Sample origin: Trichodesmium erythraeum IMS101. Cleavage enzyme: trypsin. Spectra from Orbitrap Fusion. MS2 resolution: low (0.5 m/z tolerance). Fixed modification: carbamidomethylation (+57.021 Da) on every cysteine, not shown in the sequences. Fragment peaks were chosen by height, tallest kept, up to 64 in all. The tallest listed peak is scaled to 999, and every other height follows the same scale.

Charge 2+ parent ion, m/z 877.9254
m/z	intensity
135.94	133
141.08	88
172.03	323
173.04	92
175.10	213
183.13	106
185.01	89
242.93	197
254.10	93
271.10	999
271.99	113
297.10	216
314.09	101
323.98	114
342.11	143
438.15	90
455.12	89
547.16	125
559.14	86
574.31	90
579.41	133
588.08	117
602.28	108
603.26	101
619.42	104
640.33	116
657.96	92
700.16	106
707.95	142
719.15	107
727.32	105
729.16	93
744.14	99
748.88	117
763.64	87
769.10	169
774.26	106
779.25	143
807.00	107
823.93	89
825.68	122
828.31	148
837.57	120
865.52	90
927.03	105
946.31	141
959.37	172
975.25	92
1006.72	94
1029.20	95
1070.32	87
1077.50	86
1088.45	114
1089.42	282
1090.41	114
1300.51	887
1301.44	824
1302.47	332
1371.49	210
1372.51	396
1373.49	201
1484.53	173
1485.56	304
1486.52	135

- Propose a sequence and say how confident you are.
  NGVIAPDEMTFEYLR - confident, 99%

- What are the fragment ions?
  135.94 -> imm Y, 172.03 -> b2, 175.10 -> y1, 254.10 -> b3-NH3, 271.10 -> b3, 438.15 -> b5-NH3, 455.12 -> b5, 602.28 -> y9²⁺, 727.32 -> y5, 779.25 -> b8-NH3, 828.31 -> y6, 959.37 -> y7, 1088.45 -> y8, 1300.51 -> y10, 1301.44 -> y10 isotope, 1371.49 -> y11, 1484.53 -> y12

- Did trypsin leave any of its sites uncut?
  None present.

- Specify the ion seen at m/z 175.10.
  At m/z 175.10 the ion is y1, which denotes the last residue (R), charge 1+.

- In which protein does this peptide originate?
  Homoaconitate hydratase family protein (Tery_2728, Q111B2), residues 237 to 251.